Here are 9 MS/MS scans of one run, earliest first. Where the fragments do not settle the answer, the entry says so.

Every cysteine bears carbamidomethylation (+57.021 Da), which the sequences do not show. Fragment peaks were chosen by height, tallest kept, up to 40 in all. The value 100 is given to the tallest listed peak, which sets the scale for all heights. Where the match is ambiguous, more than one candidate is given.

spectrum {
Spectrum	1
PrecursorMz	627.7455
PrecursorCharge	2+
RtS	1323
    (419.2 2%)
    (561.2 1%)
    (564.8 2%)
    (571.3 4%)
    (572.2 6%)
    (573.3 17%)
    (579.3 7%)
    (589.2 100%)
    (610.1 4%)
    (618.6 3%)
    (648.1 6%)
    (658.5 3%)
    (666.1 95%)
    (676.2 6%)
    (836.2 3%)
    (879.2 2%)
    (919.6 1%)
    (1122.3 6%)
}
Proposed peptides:
  NTCNVSCTGQN, secure, 99%
Formula: C45H75N17O21S2 | Share of listed intensity explained: 84% | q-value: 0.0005 | Peptide ends: one end was not made by the enzyme
Identified fragments: 419.2 y4, 571.3 b5-H2O, 572.2 b5-NH3, 579.3 y5, 589.2 b5, 618.6 prec-H2O²⁺, 666.1 y6, 676.2 b6, 836.2 b7

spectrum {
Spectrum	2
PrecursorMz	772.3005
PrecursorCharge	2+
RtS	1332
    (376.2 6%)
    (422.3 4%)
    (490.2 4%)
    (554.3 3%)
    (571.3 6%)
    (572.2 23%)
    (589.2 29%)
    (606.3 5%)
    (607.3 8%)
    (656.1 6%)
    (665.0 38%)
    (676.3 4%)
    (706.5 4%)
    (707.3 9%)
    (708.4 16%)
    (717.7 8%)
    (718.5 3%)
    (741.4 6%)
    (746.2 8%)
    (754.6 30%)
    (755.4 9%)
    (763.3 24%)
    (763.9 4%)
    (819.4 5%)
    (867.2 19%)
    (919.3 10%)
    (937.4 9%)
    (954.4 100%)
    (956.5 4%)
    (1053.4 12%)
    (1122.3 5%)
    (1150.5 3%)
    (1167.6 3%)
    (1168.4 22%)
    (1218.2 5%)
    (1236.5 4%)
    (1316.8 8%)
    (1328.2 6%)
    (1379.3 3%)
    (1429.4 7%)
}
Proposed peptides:
  NTCNVSCTGQN(+0.98)CK, uncertain, 55%
  NTCNVSCTGQNCK picked at isotope +1, uncertain, 40%
Identified fragments, assuming the first: 376.2 b3, 422.3 y3, 490.2 b4, 571.3 b5-H2O, 572.2 b5-NH3, 589.2 b5, 607.3 y5, 665.0 y11²⁺, 676.3 b6, 708.4 y6, 763.3 prec-H2O²⁺, 819.4 b7-NH3, 919.3 b8-H2O, 937.4 b8, 1122.3 b10, 1150.5 y10-H2O, 1168.4 y10, 1379.3 b12-H2O, 1429.4 y12

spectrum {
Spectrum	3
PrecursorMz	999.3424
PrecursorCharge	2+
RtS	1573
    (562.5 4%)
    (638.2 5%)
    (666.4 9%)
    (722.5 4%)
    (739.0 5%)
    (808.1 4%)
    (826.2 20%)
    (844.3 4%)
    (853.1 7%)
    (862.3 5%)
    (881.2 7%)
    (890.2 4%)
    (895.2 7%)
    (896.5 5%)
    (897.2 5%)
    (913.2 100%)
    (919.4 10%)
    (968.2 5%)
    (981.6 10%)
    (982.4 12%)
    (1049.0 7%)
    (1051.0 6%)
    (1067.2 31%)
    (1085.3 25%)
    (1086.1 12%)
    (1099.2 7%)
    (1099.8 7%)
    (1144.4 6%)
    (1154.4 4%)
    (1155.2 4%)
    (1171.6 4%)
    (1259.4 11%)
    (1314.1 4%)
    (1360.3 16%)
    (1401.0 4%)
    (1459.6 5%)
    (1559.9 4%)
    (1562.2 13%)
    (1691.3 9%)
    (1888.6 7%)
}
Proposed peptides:
  CDCSN(+0.98)TCSVSCSGTNCK, probable, 95%
Formula: C70H116N24O34S5 | Share of listed intensity explained: 74% | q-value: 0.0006
Identified fragments: 638.2 b5, 666.4 y6, 739.0 b6, 808.1 y7-H2O, 826.2 y7, 881.2 b7-H2O, 895.2 y8-H2O, 913.2 y8, 919.4 y16²⁺, 968.2 b8-H2O, 1067.2 b9-H2O, 1085.3 b9, 1086.1 b9+i, 1099.2 y10, 1144.4 a10, 1154.4 b10-H2O, 1259.4 y11, 1314.1 b11-H2O, 1360.3 y12, 1562.2 y14, 1691.3 b15

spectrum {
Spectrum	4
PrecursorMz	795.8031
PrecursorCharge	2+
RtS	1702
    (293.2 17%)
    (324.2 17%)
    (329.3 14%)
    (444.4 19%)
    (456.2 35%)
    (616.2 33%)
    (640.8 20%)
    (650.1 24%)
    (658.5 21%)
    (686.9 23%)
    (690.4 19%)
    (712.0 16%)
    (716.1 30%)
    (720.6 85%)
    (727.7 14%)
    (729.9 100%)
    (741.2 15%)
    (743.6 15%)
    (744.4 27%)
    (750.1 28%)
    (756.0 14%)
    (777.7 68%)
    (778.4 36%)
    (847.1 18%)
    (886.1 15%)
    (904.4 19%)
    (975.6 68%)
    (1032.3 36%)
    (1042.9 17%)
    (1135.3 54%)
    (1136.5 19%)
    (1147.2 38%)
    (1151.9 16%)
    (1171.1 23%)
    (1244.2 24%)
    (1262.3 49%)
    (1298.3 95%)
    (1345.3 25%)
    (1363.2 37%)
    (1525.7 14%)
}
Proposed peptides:
  KVTDN(+0.98)GQCACYCN, uncertain, 55%
  KVTDNGQ(+0.98)CACYCN, uncertain, 40%
Identified fragments, assuming the first: 293.2 y2, 329.3 b3, 456.2 y3, 616.2 b6 or y4, 686.9 y5, 729.9 b12²⁺, 744.4 b7, 847.1 y6, 904.4 b8, 975.6 b9 or y7, 1032.3 y8, 1135.3 b10, 1136.5 b10+i, 1147.2 y9, 1244.2 y10-H2O, 1262.3 y10, 1298.3 b11, 1345.3 y11-H2O, 1363.2 y11

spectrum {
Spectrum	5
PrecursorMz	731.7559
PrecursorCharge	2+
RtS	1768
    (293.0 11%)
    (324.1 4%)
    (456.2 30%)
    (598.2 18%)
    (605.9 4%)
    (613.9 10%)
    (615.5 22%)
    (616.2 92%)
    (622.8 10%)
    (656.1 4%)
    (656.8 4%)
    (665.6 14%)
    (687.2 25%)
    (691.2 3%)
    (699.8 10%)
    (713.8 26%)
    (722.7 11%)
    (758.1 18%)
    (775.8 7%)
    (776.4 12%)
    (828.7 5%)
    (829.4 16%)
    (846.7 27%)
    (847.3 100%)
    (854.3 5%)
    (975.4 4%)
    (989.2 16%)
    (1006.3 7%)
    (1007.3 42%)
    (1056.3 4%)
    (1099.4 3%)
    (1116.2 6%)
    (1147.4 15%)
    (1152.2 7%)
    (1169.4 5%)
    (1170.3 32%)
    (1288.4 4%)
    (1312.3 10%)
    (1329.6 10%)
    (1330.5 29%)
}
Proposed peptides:
  VTDN(+0.98)GQCACYCN, probable, 90%
Formula: C55H83N17O24S3 | Share of listed intensity explained: 66% | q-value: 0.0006
Identified fragments: 293.0 y2, 456.2 y3, 598.2 b6-H2O, 616.2 y4 or b6, 687.2 y5, 722.7 prec-H2O²⁺, 776.4 b7, 829.4 b8-H2O, 847.3 y6, 975.4 y7, 989.2 b9-H2O, 1007.3 b9, 1147.4 y9, 1170.3 b10, 1330.5 b11

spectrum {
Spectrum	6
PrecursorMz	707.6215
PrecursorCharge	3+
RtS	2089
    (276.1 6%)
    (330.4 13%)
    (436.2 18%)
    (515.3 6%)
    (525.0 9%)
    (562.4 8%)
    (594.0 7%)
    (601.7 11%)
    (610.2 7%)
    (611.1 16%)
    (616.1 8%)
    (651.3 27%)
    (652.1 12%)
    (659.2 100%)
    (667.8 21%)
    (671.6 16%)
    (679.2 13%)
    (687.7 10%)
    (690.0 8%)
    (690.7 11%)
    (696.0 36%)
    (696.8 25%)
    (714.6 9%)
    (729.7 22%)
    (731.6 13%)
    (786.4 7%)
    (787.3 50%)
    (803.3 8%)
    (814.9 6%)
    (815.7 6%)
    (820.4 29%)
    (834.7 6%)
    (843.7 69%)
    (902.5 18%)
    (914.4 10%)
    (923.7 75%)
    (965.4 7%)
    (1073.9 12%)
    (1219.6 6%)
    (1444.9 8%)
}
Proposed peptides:
  CDCGGNRPMGNN(+0.98)GAPCNIR, secure, 99%
Formula: C79H129N31O30S4 | Share of listed intensity explained: 76%
Identified fragments: 276.1 b2, 330.4 y5²⁺, 436.2 b3, 525.0 b9²⁺ or y14³⁺, 562.4 y4, 594.0 y11-H2O²⁺, 601.7 b11-H2O²⁺ or b11-NH3²⁺, 610.2 b11²⁺, 616.1 y17³⁺, 651.3 y12²⁺, 659.2 y5, 667.8 b12²⁺, 687.7 b13-H2O²⁺ or b13-NH3²⁺, 696.0 b13²⁺, 729.7 y13²⁺, 786.4 y14²⁺, 787.3 y7, 803.3 b7-NH3, 814.9 y15²⁺, 820.4 b7, 843.7 y16²⁺, 902.5 y8, 923.7 y17²⁺, 1219.6 b11

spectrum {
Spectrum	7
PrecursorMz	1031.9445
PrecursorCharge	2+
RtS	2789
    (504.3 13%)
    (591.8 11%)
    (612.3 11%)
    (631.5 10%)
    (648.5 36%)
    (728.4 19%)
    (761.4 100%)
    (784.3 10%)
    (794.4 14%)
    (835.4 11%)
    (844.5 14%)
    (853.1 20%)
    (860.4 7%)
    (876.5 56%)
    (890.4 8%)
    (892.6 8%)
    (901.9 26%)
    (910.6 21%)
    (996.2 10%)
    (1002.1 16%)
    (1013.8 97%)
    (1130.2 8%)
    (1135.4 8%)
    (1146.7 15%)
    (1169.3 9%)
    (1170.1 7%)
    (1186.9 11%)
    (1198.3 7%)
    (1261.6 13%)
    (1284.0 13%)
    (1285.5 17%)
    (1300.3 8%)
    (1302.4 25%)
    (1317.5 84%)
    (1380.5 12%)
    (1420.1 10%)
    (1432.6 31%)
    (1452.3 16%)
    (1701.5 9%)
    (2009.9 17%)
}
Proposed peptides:
  GWN(+0.98)TGNN(+0.98)GGGNGVDLGSGSGGAR, uncertain, 40%
  GWNTGN(+0.98)N(+0.98)GGGNGVDLGSGSGGAR, outside chance, 35%
  GWNTGN(+0.98)NGGGN(+0.98)GVDLGSGSGGAR, outside chance, 10%
  GWNTGNN(+0.98)GGGN(+0.98)GVDLGSGSGGAR, outside chance, 5%
Identified fragments, assuming the first: 504.3 y6, 648.5 y8, 728.4 b7-H2O, 761.4 y9, 853.1 y20²⁺, 860.4 b9, 876.5 y10, 910.6 y21²⁺, 1146.7 y13, 1169.3 b13-H2O, 1285.5 b14-NH3, 1300.3 y16-NH3, 1302.4 b14, 1317.5 y16, 1432.6 y17

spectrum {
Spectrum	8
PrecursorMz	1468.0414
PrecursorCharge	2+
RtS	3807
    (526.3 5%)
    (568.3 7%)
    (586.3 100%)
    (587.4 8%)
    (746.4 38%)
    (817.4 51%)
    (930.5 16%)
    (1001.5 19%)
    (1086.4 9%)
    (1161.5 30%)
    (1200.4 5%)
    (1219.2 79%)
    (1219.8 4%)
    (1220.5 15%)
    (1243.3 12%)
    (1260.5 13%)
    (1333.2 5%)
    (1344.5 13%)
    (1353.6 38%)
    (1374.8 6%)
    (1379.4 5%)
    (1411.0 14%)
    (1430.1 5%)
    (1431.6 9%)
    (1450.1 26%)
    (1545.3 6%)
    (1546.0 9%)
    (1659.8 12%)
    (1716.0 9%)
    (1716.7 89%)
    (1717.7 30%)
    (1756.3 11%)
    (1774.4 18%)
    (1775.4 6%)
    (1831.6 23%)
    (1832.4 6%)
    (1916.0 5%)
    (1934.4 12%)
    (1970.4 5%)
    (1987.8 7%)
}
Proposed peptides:
  NN(+0.98)GYCSCSCN(+0.98)GGGGGGNVCAIACPPGCR, favoured, 80%
  N(+0.98)NGYCSCSCN(+0.98)GGGGGGNVCAIACPPGCR, outside chance, 15%
Identified fragments, assuming the first: 568.3 y5-H2O, 586.3 y5, 587.4 y5+i, 746.4 y6, 817.4 y7, 930.5 y8, 1001.5 y9, 1086.4 b9-H2O, 1161.5 y10, 1219.2 b10, 1243.3 y24²⁺ or y11-NH3, 1260.5 y11, 1333.2 b12, 1344.5 y26-H2O²⁺, 1353.6 y26²⁺, 1374.8 y12, 1411.0 y27²⁺, 1431.6 y13, 1659.8 y17, 1716.7 y18, 1717.7 y18+i, 1774.4 b18, 1775.4 b18+i, 1831.6 y19, 1934.4 b19, 1987.8 b20-H2O

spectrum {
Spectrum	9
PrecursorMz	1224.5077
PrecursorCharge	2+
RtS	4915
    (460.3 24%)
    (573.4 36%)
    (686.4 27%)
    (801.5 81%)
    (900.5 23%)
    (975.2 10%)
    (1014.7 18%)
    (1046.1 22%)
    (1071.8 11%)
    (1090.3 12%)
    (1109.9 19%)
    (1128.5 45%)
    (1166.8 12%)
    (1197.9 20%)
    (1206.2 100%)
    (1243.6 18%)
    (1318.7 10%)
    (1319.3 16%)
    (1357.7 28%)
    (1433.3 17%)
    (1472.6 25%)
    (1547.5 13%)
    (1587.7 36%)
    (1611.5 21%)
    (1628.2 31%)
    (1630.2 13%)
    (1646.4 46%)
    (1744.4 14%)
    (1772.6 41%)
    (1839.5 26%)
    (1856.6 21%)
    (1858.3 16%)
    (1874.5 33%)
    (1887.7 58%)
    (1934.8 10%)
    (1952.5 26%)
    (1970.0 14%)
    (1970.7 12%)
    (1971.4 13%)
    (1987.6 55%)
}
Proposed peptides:
  DNQSDN(+0.98)GQDDNDNNVDILGDLR picked at isotope +1, probable, 90%
Formula: C94H147N31O46 | Share of listed intensity explained: 69%
Identified fragments: 460.3 y4, 573.4 y5, 686.4 y6, 801.5 y7, 900.5 y8, 975.2 b9, 1014.7 y9, 1090.3 b10, 1109.9 y20²⁺, 1128.5 y10, 1166.8 y21²⁺, 1243.6 y11, 1319.3 b12, 1357.7 y12, 1433.3 b13, 1472.6 y13, 1547.5 b14, 1587.7 y14, 1646.4 b15, 1744.4 b16-NH3, 1772.6 y16, 1856.6 b17-H2O, 1874.5 b17, 1887.7 y17, 1970.7 b18-NH3, 1987.6 b18

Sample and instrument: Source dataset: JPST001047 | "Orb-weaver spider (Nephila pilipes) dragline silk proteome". Sample organism: Nephila pilipes. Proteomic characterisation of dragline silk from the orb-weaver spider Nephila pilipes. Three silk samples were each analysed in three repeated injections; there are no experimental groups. Sample conditions: material: dragline silk. The protease here was trypsin. Mass spectrometer: LTQ Orbitrap. Fragment m/z values are accurate only to about 0.5.